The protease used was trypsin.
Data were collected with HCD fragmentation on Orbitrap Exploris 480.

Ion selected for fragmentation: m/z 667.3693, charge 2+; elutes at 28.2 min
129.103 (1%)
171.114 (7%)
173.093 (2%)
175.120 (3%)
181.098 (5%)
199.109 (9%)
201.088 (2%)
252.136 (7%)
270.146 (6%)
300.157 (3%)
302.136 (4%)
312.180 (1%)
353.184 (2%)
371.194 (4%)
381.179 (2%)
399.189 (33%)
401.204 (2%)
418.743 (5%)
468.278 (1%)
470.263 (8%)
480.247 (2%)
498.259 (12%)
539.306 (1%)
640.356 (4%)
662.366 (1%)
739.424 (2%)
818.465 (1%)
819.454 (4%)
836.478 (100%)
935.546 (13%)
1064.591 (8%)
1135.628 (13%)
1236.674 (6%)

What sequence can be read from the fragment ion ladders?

Given a precursor m/z of 667.3693 and a charge of 2+, the neutral mass equals 1332.724 Da.

From the C-terminus, the y series, with water plus one proton (19.018) as its origin:
y1 175.120: +156.102 = R
y2 312.180: +137.060 = H
y4 539.306: +227.126 = possibly A + R, or L/I + N, or Q + V (order not shown)
y5 640.356: +101.050 = T
y6 739.424: +99.068 = V
y7 836.478: +97.054 = P
y8 935.546: +99.068 = V
y9 1064.591: +129.045 = E
y10 1135.628: +71.037 = A
y11 1236.674: +101.046 = T
Subtract the last y ion from the whole peptide (MH+): 97.06 = P

From the N-terminus, the b series, with one proton (1.007) as its origin:
b2 199.109: +198.102 = possibly P + T (order not shown)
b3 270.146: +71.037 = A
b4 399.189: +129.043 = E
b5 498.259: +99.070 = V

Combined: PTAEVPVT[227.126 Da]HR. These steps give only the mass of each gap.

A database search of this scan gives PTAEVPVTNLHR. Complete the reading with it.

NL weighs 227.127, for the gap of 227.126.
Its calculated mass is 1332.715 Da, and the precursor gives 1332.724.

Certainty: confident
Explained peaks: 171.114: a(2), 173.093: int. TA, 175.120: y(1), 181.098: b(2)-H2O, 199.109: b(2), 201.088: int. AE, 252.136: b(3)-H2O, 270.146: b(3), 300.157: int. AEV, 302.136: int. TAE, 312.180: y(2), 371.194: a(4), 381.179: b(4)-H2O, 399.189: b(4), 401.204: int. TAEV, 418.743: y(7)^2, 468.278: y(8)^2, 470.263: a(5), 480.247: b(5)-H2O, 498.259: b(5), 539.306: y(4), 640.356: y(5), 662.366: int. PVTNLH, 739.424: y(6), 818.465: y(7)-H2O, 819.454: y(7)-NH3, 836.478: y(7), 935.546: y(8), 1064.591: y(9), 1135.628: y(10), 1236.674: y(11)